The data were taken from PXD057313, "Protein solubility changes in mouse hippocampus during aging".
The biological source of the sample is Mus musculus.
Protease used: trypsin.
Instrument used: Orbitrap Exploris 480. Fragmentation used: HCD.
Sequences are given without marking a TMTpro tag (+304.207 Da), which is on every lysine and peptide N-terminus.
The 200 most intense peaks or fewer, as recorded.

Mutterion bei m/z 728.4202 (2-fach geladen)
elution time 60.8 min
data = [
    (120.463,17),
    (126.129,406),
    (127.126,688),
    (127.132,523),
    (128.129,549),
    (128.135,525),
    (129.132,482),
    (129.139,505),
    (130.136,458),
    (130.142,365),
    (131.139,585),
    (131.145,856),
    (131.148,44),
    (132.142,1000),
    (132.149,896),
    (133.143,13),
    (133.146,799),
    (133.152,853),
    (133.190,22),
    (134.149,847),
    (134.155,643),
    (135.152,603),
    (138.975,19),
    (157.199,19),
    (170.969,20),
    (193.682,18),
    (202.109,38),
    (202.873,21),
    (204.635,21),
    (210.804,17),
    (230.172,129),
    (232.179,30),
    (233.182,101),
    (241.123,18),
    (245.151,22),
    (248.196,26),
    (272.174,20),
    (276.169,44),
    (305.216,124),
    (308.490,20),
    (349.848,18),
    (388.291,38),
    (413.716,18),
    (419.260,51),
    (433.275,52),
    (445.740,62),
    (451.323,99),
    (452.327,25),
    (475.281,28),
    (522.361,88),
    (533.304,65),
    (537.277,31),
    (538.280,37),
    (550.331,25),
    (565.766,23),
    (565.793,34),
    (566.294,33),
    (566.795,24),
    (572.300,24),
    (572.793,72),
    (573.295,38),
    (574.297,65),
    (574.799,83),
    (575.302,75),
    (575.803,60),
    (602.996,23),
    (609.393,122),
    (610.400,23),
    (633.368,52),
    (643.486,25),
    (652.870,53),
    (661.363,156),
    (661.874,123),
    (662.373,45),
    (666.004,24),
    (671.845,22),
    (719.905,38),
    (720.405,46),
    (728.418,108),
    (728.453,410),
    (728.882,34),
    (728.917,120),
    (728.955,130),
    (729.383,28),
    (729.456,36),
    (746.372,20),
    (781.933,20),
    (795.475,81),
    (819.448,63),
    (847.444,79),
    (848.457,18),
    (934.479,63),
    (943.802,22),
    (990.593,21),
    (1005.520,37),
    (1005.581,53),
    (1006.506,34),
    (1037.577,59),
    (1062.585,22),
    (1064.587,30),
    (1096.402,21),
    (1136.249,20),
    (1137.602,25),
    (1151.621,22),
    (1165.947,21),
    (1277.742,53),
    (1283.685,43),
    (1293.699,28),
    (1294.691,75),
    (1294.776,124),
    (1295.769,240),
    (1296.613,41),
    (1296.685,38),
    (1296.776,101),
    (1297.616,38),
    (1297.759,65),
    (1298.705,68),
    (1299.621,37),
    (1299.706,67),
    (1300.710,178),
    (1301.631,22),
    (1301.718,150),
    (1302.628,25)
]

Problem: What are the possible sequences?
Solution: NNQWSAK
How sure: confident

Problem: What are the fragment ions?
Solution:
* 126.129 = reporter
* 127.126 = reporter
* 127.132 = reporter
* 128.129 = reporter
* 128.135 = reporter
* 129.132 = reporter
* 129.139 = reporter
* 130.136 = reporter
* 130.142 = reporter
* 131.139 = reporter
* 131.145 = reporter
* 131.148 = reporter
* 132.142 = reporter
* 132.149 = reporter
* 133.143 = reporter
* 133.146 = reporter
* 133.152 = reporter
* 134.149 = reporter
* 134.155 = reporter
* 135.152 = reporter
* 305.216 = tag ion
* 419.260 = b1
* 451.323 = y1
* 452.327 = y1 iso1
* 522.361 = y2
* 533.304 = b2
* 609.393 = y3
* 610.400 = y3 iso1
* 633.368 = a3
* 661.363 = b3
* 719.905 = prec-NH3++
* 720.405 = prec-NH3++ iso1
* 728.418 = prec++
* 728.917 = prec++ iso1
* 795.475 = y4
* 819.448 = a4
* 847.444 = b4
* 934.479 = b5
* 1005.520 = b6
* 1037.577 = y6

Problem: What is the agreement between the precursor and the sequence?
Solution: Compared with the calculated m/z (728.4136), the error amounts to +9.0 ppm.

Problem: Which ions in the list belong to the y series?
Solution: y1, y2, y3, y4 and y6.

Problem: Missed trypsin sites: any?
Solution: No.